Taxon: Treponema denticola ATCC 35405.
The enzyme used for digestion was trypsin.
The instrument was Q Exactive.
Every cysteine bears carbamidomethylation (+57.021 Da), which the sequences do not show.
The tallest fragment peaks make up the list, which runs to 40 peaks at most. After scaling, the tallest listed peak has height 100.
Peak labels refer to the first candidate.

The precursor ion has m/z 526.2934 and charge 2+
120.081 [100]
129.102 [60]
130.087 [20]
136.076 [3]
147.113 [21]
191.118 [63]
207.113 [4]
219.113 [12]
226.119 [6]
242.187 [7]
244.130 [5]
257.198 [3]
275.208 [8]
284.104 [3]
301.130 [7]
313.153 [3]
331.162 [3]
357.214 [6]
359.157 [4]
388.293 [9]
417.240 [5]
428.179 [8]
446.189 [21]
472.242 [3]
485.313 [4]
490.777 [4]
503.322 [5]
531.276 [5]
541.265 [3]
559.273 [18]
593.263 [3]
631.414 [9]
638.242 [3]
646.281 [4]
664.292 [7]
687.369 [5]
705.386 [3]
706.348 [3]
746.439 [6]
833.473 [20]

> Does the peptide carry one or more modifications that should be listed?
No.

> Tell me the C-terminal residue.
K = lysine.

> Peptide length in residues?
Number of residues: 9.

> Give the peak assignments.
147.113 → y1 +K
275.208 → y2 +K
388.293 → y3 +L
503.322 → y4 +D
631.414 → y5 +K
746.439 → y6 +D
833.473 → y7 +S
417.240 → y7++
490.777 → y8++ +F
219.113 → b2 +AF
664.292 → b6
129.102 → y1-H2O
130.087 → y1-NH3
257.198 → y2-H2O
485.313 → y4-H2O
646.281 → b6-H2O
191.118 → a2
242.187 → int(LK)
244.130 → int(DK)
313.153 → int(SDK-H2O)
331.162 → int(SDK)
357.214 → int(KDL)
359.157 → int(DKD)
446.189 → int(SDKD)
472.242 → int(DKDL)
120.081 → F immonium

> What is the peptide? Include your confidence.
- AFSDKDLKK	confident